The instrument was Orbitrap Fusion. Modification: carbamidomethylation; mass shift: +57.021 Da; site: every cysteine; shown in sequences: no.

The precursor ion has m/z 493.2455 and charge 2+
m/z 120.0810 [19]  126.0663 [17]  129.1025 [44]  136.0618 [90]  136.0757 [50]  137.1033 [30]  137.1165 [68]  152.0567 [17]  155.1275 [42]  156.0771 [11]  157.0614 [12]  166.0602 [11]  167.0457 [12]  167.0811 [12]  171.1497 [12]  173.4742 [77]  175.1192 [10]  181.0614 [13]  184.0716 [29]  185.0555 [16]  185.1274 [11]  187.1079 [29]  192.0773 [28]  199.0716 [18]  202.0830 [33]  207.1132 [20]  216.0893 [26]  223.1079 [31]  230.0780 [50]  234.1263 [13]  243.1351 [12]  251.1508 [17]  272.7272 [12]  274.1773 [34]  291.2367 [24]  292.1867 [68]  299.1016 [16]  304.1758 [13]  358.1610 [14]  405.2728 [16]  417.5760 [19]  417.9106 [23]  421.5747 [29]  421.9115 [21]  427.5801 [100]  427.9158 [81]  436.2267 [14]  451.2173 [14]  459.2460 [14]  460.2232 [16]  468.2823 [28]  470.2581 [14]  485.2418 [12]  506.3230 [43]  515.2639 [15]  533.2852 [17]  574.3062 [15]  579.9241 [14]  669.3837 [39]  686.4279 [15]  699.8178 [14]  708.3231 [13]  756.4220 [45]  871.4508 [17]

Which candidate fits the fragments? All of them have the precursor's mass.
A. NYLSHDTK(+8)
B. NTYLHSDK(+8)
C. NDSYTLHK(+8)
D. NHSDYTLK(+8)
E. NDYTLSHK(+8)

Option C. The matched b and y ions number 3 for A, 5 for B, 9 for C, 3 for D and 6 for E.

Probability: 0.99
Marked peaks: 155.1275 [y_1]; 292.1867 [y_2]; 405.2728 [y_3]; 506.3230 [y_4]; 669.3837 [y_5]; 756.4220 [y_6]; 871.4508 [y_7]; 436.2267 [y_7++]; 230.0780 [b_2]; 137.1165 [y_1-H2O]; 274.1773 [y_2-H2O]; 299.1016 [b_3-H2O]; 202.0830 [a_2]; 515.2639 [int(YTLH)]; 136.0757 [Imm-Y]